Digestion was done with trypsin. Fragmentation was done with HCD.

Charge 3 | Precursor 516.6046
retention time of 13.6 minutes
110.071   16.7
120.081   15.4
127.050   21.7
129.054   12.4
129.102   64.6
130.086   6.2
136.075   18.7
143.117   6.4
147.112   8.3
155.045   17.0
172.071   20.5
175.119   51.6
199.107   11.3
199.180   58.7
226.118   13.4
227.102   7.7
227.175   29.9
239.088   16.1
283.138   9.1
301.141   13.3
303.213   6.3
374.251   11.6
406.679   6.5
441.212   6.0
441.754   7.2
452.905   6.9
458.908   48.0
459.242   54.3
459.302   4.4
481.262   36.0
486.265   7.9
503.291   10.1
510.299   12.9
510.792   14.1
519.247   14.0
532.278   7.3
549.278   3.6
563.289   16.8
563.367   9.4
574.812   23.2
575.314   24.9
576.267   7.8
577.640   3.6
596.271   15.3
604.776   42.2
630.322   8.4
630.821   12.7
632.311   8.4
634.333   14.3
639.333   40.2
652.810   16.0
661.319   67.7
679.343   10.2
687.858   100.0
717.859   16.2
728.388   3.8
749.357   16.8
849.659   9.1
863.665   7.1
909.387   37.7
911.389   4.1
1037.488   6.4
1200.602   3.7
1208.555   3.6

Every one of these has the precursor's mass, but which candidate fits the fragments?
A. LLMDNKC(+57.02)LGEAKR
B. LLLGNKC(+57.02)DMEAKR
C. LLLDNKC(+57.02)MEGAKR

B.

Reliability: confident
Peak annotations: 661.319 y11++ | 199.180 a2 | 175.119 y1 | 604.776 y10++ | 909.387 y7 | 227.175 b2 | 749.357 y6 | 717.859 y12++ | 652.810 y11-NH3++ | 596.271 y10-NH3++ | 634.333 y5 | 519.247 y8++ | 374.251 y3 | 503.291 y4 | 486.265 y4-NH3 | 576.267 y9++ | 1037.488 y8 | 303.213 y2 | 441.212 y11+++ | 1208.555 y10